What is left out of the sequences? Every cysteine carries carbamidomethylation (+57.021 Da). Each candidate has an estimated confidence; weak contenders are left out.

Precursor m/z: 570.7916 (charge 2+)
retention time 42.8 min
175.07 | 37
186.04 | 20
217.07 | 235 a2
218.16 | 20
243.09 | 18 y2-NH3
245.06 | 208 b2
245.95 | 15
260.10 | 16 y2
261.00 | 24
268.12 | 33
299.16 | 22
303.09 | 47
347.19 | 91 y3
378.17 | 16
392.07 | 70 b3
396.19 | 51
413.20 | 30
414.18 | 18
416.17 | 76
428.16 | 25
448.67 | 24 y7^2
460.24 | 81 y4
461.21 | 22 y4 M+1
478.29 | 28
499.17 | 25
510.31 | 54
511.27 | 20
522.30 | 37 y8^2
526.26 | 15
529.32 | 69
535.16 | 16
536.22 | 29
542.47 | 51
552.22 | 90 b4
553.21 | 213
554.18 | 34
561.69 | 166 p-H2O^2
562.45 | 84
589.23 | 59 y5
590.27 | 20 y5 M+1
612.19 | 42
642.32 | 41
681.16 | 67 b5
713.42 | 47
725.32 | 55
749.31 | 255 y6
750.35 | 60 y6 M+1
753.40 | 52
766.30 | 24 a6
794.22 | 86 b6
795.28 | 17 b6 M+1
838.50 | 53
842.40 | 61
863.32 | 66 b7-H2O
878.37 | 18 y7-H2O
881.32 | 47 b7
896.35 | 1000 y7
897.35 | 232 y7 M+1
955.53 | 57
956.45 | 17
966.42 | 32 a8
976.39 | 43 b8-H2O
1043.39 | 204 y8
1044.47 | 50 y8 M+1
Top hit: PFFCELSIK
Probability: 0.99
Mods: only the fixed ones; Elemental formula: C54H81N11O14S; Theoretical neutral mass: 1139.5685 Da; Mass error: +0.1 ppm; Measured neutral mass: 1139.569 Da; Specificity: one end was not made by the enzyme; Order taken from the database: I8-K9

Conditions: Conditions of this sample: run type: standard; material: synthetic tryptic peptide pool. Precursors were fragmented using CID; instrument: Orbitrap Fusion ETD. Expect fragment mass errors of up to 0.5 m/z. The peptides are synthetic standards.